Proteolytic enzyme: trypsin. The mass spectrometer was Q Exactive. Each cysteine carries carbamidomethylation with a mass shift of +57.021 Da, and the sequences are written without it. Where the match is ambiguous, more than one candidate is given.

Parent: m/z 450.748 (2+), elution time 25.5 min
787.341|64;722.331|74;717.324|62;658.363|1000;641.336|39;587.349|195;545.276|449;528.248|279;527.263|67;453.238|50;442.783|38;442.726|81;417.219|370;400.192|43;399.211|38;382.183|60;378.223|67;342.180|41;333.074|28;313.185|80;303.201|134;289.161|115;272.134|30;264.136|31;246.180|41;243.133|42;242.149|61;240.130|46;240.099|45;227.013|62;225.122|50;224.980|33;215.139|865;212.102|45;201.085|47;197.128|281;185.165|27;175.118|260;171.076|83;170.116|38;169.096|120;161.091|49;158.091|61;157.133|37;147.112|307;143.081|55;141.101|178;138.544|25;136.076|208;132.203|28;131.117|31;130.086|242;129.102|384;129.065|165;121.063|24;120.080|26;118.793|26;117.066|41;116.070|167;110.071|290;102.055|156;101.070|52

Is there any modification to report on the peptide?
Nope.

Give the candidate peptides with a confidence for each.
1. EILQQNR (confidence 0.99)

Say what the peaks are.
imm Q 101.070, a1 102.055, y1-17 158.091, y1 175.118, a2 215.139, b2-18 225.122, internal-LQ 242.149, b2 243.133, y2-17 272.134, y2 289.161, y3-18 399.211, y3-17 400.192, y3 417.219, y4-18 527.263, y4-17 528.248, y4 545.276, y5-17 641.336, y5 658.363

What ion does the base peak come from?
m/z 658.363: y5, the last 5 residues (LQQNR), charge 1+.

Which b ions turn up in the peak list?
b2.